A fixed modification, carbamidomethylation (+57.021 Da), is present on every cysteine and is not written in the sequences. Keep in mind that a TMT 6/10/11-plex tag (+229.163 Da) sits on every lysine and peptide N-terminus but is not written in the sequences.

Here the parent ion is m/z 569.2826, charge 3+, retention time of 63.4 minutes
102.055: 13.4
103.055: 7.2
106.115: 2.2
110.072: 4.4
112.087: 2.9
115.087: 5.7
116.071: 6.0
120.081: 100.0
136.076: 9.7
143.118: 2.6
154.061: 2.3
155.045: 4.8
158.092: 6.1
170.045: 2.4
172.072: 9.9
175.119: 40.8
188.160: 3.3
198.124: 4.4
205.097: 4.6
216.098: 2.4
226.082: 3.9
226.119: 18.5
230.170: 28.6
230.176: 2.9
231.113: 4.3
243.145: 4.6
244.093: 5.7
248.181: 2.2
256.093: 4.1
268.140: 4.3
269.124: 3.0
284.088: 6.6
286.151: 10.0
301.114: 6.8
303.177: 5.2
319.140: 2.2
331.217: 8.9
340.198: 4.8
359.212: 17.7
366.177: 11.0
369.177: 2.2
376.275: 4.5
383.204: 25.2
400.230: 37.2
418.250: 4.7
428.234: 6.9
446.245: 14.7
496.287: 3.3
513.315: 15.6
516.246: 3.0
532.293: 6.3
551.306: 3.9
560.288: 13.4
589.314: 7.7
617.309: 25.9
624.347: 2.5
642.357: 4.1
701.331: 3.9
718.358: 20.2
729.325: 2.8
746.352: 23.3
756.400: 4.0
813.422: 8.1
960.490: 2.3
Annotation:
175.119,y1
303.177,y2
400.230,y3
513.315,y4
642.357,y5
756.400,y6
813.422,y7
960.490,y8
359.212,b1
446.245,b2
560.288,b3
617.309,b4
746.352,b5
158.092,y1-NH3
286.151,y2-NH3
383.204,y3-NH3
496.287,y4-NH3
624.347,y5-H2O
428.234,b2-H2O
729.325,b5-NH3
331.217,a1
418.250,a2
532.293,a3
589.314,a4
718.358,a5
172.072,internal NG
198.124,internal PQ-CO
205.097,internal FG
216.098,internal NE-CO
226.082,internal NE-H2O
226.119,internal PQ
244.093,internal NE
301.114,internal NGE
319.140,internal FGN
102.055,immonium E
112.087,immonium R-NH3
120.081,immonium F
230.170,intact tag
Candidates, best first:
#1 ESNGEFGNELPQR, probability 0.99
Formula: C69[13C]4H113N20[15N]O26
Monoisotopic mass: 1704.8270 Da
Matched intensity: 82%
Bond coverage: 12 of 12
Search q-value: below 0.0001
Residues the ladder does not order: none

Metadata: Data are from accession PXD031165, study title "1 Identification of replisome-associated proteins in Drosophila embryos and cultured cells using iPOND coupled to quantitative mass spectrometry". Species: Drosophila melanogaster. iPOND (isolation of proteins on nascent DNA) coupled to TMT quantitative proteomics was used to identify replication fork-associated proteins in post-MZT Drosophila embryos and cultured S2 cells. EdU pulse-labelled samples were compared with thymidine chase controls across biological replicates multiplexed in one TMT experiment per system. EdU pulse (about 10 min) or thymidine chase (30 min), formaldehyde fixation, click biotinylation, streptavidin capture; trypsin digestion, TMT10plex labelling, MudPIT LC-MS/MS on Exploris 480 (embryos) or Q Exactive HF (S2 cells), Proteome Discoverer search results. Sample details: material: whole embryos; time: 3-5 h after egg laying (post-MZT); extract: iPOND streptavidin pull-down of EdU-labelled nascent chromatin; multiplexed conditions: EdU pulse and thymidine chase replicates. The peptides come from proteins digested with trypsin. Fragmented by HCD.